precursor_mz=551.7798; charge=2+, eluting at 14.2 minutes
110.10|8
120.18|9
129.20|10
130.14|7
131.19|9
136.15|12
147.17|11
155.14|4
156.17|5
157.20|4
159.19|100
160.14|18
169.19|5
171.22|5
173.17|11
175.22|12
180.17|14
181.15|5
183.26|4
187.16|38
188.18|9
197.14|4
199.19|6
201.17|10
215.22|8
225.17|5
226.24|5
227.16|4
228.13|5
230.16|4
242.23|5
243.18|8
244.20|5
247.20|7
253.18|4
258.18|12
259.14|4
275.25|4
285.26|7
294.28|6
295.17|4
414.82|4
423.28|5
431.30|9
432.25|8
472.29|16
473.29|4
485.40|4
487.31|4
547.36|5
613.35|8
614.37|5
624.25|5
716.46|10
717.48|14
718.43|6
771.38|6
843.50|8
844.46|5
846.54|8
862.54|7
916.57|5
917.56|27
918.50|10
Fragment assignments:
y1 147.17
y2 294.28
y3 431.30
y6 716.46
y7²⁺ 423.28
y8 916.57
b2 187.16
b3 258.18
y1-H2O 129.20
b2-H2O 169.19
a2 159.19
a3 230.16
imm(H) 110.10
imm(F) 120.18
Possible peptides:
#1 SVAEGIDHFK [0.98]
PTMs: none | Elemental formula: C49H75N13O16 | Precursor mass error: -0.4 ppm | Explained intensity: 39% | Cleavages seen: 6 of 9 | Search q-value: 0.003 | From protein: Tetratricopeptide repeat protein 14 homolog isoform X1 (LOC726093, A0A7M7IQK5) | Position in protein: 305-314 | Taxon: Apis mellifera

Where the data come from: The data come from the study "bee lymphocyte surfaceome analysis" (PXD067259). The sample derives from Apis mellifera. The study maps the cell surface proteome (surfaceome) of honey bee hemocytes to catalogue proteins that mediate immune cell interactions. Hemocytes were shaved with trypsin to release surface peptides, which were analysed by shotgun proteomics alongside transcriptomics. The sample: material: hemocytes; extract: cell-surface tryptic shaving peptides. Digestion protease: trypsin. Setup: Orbitrap Exploris 240, HCD. MS2 resolution: low (0.5 m/z tolerance).